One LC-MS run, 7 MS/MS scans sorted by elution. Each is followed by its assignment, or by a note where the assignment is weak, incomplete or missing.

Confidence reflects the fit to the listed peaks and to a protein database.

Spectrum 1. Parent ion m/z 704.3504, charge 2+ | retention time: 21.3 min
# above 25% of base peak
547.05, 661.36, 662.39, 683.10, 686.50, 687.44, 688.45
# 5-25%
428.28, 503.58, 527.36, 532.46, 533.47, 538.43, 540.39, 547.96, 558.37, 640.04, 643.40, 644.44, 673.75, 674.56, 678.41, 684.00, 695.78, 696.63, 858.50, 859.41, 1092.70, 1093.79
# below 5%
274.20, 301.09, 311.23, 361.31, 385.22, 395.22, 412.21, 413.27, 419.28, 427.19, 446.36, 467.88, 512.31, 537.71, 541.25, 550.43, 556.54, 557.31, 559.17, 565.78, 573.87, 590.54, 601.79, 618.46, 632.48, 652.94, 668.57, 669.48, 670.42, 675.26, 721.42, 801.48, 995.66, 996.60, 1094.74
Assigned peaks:
361.31 → y3+
687.44 → y7+
858.50 → y9+
995.66 → y10+
1092.70 → y11+
547.05 → y11++
550.43 → b5+
721.42 → b7+
395.22 → b4-H2O+
385.22 → a4+
688.45 → y7+ isotope
859.41 → y9+ isotope
1093.79 → y11+ isotope
Candidates, best first: {"(carb)-SGQPHGNPGTATLK": "moderate"}

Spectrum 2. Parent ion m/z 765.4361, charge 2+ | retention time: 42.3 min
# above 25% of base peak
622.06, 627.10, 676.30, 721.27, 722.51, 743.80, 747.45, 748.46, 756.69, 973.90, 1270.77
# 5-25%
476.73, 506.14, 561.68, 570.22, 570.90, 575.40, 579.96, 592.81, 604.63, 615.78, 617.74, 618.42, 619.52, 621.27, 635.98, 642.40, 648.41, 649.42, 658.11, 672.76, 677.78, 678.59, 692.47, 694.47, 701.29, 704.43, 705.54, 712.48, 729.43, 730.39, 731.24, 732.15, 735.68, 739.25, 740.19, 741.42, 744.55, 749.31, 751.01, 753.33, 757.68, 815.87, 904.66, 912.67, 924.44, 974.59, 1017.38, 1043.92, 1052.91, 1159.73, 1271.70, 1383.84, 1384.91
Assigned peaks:
618.42 → y6+
747.45 → y7+
712.48 → b6+
912.67 → b8+
1270.77 → b12+
1383.84 → b13+
694.47 → b6-H2O+
756.69 → prec-H2O++
619.52 → y6+ isotope
748.46 → y7+ isotope
1271.70 → b12+ isotope
Candidates, best first: {"(cam)-KADRIAAEGSTLIK": "very low", "KAD(cam)RIAAEGSTLIK": "very low", "K(cam)ADRIAAEGSTLIK": "very low"}

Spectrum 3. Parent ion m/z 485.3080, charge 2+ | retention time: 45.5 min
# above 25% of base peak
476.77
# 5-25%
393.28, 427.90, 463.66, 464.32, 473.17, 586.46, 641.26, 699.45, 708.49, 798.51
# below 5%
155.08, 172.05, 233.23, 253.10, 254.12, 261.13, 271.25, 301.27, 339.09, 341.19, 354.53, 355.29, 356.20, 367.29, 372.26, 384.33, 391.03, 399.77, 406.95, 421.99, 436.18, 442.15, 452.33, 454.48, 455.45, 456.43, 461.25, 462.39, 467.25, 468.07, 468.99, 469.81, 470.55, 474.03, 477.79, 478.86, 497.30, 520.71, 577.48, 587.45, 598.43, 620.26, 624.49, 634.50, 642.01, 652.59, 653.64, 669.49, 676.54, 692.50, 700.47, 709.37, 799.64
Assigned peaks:
301.27 → y3+
372.26 → y4+
473.17 → y5+
586.46 → y6+
699.45 → y7+
798.51 → y8+
399.77 → y8++
384.33 → b3+
669.49 → b6+
476.77 → prec-H2O++
474.03 → y5+ isotope
587.45 → y6+ isotope
700.47 → y7+ isotope
799.64 → y8+ isotope
Candidates, best first: {"(carb)-KVILTAPGK": "high"}

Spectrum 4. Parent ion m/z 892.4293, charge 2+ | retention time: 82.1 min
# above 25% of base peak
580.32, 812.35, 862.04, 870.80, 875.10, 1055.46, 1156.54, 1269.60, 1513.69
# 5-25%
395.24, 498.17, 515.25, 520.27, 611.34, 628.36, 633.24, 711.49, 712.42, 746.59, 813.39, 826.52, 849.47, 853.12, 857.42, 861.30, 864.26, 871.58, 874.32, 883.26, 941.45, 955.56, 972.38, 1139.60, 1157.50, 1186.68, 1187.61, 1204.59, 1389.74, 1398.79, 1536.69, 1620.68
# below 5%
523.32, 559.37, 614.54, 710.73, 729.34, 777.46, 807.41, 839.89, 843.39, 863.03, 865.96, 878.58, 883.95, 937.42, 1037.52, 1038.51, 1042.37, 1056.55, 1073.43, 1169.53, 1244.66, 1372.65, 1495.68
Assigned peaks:
395.24 → y3+
523.32 → y4+
580.32 → y5+
812.35 → y7+
941.45 → y8+
1055.46 → y9+
1156.54 → y10+
1269.60 → y11+
1398.79 → y12+
1513.69 → y13+
515.25 → b4+
628.36 → b5+
729.34 → b6+
843.39 → b7+
972.38 → b8+
1073.43 → b9+
1204.59 → b10+
1389.74 → b12+
1536.69 → b13+
1037.52 → y9-H2O+
1139.60 → y10-NH3+
1495.68 → y13-H2O+
498.17 → b4-NH3+
611.34 → b5-NH3+
826.52 → b7-NH3+
955.56 → b8-NH3+
1186.68 → b10-H2O+
1244.66 → b11-NH3+
1372.65 → b12-NH3+
1620.68 → b14-NH3+
711.49 → y6+ or b6-H2O+
883.26 → prec-H2O++
813.39 → y7+ isotope
1157.50 → y10+ isotope
Candidates, best first: {"(carb)-KVDEITNETMGQFTK": "moderate", "K(carb)VDEITNETMGQFTK": "very low"}

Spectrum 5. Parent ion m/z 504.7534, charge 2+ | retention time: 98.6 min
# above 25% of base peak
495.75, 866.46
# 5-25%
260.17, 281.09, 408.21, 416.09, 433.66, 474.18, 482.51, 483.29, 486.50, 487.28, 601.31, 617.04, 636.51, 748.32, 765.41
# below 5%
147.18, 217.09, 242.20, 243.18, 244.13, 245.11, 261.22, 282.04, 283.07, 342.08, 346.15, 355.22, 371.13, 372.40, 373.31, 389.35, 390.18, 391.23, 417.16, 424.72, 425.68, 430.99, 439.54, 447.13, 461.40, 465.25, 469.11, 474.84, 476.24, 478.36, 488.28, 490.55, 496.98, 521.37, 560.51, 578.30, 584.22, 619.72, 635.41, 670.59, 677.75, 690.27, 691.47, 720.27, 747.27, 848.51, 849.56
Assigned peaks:
408.21 → y3+
636.51 → y5+
765.41 → y6+
866.46 → y7+
373.31 → b3+
601.31 → b5+
391.23 → y3-NH3+
848.51 → y7-H2O+
495.75 → prec-H2O++
Candidates, best first: {"(carb)-VTEDLFNK": "high"}

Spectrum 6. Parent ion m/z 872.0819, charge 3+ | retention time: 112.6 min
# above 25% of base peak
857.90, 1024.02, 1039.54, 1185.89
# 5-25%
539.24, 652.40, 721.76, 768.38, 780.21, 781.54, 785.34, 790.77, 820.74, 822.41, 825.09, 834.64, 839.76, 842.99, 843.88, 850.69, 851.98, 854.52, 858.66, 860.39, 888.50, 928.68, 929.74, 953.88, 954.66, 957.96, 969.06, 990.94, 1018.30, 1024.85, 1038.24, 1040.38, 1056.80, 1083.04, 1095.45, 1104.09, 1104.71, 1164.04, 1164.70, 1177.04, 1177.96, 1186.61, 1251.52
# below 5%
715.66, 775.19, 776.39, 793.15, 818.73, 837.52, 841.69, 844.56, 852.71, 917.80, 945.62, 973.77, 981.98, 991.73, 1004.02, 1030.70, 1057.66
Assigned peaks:
539.24 → y4+
781.54 → y6+
928.68 → y7+
1056.80 → y8+
1185.89 → y9+
888.50 → y14++
1018.30 → y16++
715.66 → b11++
780.21 → b12++
917.80 → b14++
929.74 → y7+ isotope
1057.66 → y8+ isotope
Candidates, best first: {"(carb)-IMYEKMPHNLEEQFEIYTQK": "low", "IMYEK(carb)MPHNLEEQFEIYTQK": "very low"}

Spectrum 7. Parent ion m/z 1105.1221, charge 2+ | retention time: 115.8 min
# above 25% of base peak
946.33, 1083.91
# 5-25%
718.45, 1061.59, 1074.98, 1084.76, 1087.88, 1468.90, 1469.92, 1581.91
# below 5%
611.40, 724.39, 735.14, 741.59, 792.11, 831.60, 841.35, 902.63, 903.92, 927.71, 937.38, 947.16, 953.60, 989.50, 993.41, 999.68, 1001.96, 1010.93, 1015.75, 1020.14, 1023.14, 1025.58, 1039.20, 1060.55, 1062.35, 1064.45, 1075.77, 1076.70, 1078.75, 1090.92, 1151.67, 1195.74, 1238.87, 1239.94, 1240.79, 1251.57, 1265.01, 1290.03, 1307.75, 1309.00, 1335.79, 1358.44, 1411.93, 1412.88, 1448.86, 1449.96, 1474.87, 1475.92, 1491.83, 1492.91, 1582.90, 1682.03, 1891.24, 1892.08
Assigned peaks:
718.45 → y8+
831.60 → y9+
902.63 → y10+
1239.94 → y13+
1411.93 → y15+
1468.90 → y16+
1581.91 → y17+
1307.75 → b12+
1474.87 → b14-NH3+
946.33 → y20++ or b19++
1240.79 → y13+ isotope
1412.88 → y15+ isotope
1469.92 → y16+ isotope
1475.92 → b14-NH3+ isotope
1582.90 → y17+ isotope
Candidates, best first: {"(carb)-KFPLVLGGDHSIAIGTLAGTAK": "very low", "K(carb)FPLVLGGDHSIAIGTLAGTAK": "very low"}

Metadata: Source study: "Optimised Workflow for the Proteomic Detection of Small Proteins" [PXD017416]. Sample from Bacillus subtilis subsp. subtilis str. 168. It compares small protein enrichment on small-pore solid phase material, alternative proteases to trypsin (Lys-C, Arg-C, chymotrypsin) and a proteogenomic search database, and applies the protocol to cells grown under 14 conditions. Sample conditions: strain: 168 trp+; material: cells; extract: Lys-C digest; method: LTQ Orbitrap Elite, CID. Proteins were digested with trypsin. Peptide fragmentation: CID. Fragments were measured at unit resolution, so match them within 0.5 m/z.